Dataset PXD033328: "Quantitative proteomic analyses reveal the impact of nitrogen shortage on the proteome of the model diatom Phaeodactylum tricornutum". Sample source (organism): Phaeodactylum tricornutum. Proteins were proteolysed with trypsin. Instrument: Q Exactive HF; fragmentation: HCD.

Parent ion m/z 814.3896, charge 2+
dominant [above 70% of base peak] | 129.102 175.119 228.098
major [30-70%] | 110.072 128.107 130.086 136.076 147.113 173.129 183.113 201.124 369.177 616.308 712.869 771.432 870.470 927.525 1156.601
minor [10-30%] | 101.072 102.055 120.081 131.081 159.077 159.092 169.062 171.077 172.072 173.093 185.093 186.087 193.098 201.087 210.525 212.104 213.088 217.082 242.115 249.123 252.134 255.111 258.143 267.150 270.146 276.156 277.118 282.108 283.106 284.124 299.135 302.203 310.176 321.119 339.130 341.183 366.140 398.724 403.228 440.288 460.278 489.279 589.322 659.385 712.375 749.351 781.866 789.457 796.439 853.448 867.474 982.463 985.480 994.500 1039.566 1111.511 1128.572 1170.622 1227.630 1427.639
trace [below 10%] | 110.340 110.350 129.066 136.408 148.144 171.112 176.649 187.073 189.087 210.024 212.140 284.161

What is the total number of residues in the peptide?
Number of residues: 15.

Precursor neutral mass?
First m/z − 1.00728, then × 2: 1626.765 Da.

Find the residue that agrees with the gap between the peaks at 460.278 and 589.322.
The gap comes to 129.044. The residue that fits is glutamate (E), residue mass 129.043.

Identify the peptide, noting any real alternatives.
VTSASAEETYEALEK
Certainty: 99%

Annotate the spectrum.
102.055: E immonium
129.102: y1-H2O
130.086: y1-NH3
136.076: Y immonium
147.113: y1
173.129: a2
183.113: b2-H2O
201.124: b2
258.143: y2-H2O
270.146: b3-H2O
276.156: y2
341.183: b4-H2O
460.278: y4
589.322: y5
1111.511: y9

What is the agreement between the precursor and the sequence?
Against the calculated m/z of 814.3885, the error is +1.3 ppm.